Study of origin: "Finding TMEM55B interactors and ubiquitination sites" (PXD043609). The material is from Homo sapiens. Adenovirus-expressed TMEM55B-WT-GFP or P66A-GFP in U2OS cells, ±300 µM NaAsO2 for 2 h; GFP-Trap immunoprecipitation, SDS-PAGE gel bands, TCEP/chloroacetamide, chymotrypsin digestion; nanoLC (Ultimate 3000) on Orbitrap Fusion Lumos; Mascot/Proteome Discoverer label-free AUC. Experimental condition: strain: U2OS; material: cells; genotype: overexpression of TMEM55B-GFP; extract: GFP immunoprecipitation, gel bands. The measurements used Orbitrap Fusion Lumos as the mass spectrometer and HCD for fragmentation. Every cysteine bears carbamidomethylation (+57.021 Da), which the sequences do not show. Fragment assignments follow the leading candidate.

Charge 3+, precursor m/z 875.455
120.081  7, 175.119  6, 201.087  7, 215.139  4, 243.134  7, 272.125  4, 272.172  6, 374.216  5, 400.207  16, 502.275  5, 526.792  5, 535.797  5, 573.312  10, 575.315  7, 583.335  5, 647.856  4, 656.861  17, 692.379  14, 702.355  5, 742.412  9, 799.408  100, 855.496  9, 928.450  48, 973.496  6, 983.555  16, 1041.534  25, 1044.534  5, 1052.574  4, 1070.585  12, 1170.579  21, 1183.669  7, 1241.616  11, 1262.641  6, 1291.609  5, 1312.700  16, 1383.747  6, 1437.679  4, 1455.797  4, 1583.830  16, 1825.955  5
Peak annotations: 175.119 is y1 | 374.216 is y3 | 502.275 is y4 | 573.312 is y5 | 702.355 is y6 | 799.408 is y7 | 400.207 is y7^2+ | 928.450 is y8 | 1041.534 is y9 | 1170.579 is y10 | 1241.616 is y11 | 215.139 is b2 | 742.412 is b6 | 855.496 is b7 | 983.555 is b8 | 1070.585 is b9 | 535.797 is b9^2+ | 1183.669 is b10 | 656.861 is b11^2+ | 1383.747 is b12 | 692.379 is b12^2+ | 1583.830 is b14 | 1825.955 is b16 | 1052.574 is b9-18 | 526.792 is b9-18^2+ | 583.335 is b10-18^2+ | 647.856 is b11-18^2+ | 201.087 is internal EA | 243.134 is internal LE | 272.125 is internal EAA
Peptide: TLERLELQSLEAAEIEPEAQAQR, probability 0.99
Modifications: none | Chemical formula: C111H186N32O41 | Matched intensity: 86% | Backbone bonds with an ion: 17 of 22 | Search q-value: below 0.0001 | From protein: Serine/threonine-protein kinase 11-interacting protein (STK11IP, Q8N1F8)